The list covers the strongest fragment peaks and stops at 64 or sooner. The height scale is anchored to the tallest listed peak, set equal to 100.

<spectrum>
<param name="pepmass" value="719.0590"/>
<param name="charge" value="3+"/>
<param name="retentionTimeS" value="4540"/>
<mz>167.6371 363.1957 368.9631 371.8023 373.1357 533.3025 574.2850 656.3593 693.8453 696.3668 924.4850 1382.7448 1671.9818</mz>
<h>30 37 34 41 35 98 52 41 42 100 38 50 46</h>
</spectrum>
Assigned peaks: 696.37 y(6), 533.30 y(5), 574.29 int PFTLD, 1382.74 y(12), 656.36 b(7)-18, 924.49 y(8), 363.20 y(3)
First choice: TTSLVTAVPFTLDLYGITSR
P(correct): 0.90
Modified residues: none; Molecular formula: C98H159N23O31; Theoretical neutral mass: 2154.1572 Da; Error: -1.0 ppm; Explained intensity: 65%; Bonds covered: 5 of 19; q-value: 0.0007; Protein's organism: Mycolicibacterium smegmatis

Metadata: Biological source: Mycolicibacterium smegmatis. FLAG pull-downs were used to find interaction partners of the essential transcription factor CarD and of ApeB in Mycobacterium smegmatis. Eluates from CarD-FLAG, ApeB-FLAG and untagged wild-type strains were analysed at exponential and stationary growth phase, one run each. Sample details: material: cells; genotype: ApeB-FLAG; treatment: anhydrotetracycline induction; dose: 10 ng/mL anhydrotetracycline; time: stationary phase (24 h); medium: Middlebrook 7H9 with 0.2% glycerol and 0.05% Tween 80; extract: anti-FLAG immunoprecipitation eluate. Digestion enzyme: trypsin. MS/MS on Orbitrap Fusion Lumos, fragmentation by HCD.